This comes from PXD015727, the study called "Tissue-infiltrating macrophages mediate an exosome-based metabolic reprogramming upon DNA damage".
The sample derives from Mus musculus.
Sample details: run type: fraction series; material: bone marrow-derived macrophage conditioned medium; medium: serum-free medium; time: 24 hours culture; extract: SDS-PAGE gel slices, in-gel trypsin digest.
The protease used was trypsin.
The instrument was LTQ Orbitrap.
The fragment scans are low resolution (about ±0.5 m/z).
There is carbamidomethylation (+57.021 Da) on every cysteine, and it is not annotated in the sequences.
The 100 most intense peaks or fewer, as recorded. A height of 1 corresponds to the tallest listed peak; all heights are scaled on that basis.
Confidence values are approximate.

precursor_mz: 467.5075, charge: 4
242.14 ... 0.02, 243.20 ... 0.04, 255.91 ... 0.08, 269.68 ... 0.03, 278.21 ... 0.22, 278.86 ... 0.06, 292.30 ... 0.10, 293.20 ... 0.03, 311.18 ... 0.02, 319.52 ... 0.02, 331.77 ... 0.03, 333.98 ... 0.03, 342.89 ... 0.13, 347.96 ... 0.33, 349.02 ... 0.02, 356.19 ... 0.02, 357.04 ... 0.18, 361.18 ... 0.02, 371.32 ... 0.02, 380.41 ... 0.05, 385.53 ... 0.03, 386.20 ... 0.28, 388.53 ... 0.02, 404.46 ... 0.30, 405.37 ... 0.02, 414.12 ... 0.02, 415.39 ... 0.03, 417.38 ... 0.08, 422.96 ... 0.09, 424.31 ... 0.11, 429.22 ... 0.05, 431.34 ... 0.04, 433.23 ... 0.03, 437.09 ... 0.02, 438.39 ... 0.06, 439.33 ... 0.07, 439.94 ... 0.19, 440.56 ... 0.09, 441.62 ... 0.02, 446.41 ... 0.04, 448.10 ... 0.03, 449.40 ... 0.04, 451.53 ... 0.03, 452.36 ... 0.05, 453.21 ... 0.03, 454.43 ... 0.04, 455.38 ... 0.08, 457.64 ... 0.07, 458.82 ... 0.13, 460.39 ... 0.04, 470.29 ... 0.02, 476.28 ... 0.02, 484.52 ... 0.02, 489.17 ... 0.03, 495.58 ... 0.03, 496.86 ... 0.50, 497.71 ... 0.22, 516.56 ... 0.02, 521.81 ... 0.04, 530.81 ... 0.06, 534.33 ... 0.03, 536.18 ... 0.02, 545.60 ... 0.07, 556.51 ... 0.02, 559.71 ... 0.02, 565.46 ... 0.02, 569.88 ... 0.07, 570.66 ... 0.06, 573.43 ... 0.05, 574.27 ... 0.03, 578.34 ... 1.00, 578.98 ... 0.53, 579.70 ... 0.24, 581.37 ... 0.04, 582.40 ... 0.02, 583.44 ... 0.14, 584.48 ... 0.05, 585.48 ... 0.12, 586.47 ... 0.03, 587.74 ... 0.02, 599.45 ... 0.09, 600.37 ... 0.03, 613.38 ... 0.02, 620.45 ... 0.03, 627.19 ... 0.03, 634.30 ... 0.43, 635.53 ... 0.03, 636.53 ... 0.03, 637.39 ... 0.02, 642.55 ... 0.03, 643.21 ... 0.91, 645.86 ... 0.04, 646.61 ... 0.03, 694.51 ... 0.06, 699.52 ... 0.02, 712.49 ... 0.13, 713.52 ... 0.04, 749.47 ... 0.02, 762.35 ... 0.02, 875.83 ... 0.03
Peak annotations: b2 = 242.14 | b5(2+) = 292.30 | y6(2+) or b6-H2O(2+) = 347.96 | b6(2+) = 357.04 | b3 = 371.32 | y10(3+) = 386.20 | y7(2+) = 404.46 | y8(2+) = 439.94 | b4 = 470.29 | y9(2+) = 496.86 | y10(2+) = 578.34 | b5 = 583.44 | b5+i = 584.48 | y15(3+) = 585.48 | y11(2+) = 643.21 | b6 = 712.49 | b6+i = 713.52
Best match: LKEVLEYNALGGKYNR
Probability correct: 99%
Modified residues: none; Elemental formula: C84H135N23O25; Calculated mass: 1865.9999 Da; Share of listed intensity explained: 47%; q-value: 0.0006; Source protein: Farnesyl pyrophosphate synthase (Fdps, Q920E5); Location: 45-60; Order not fixed by the main ion series: L10-R16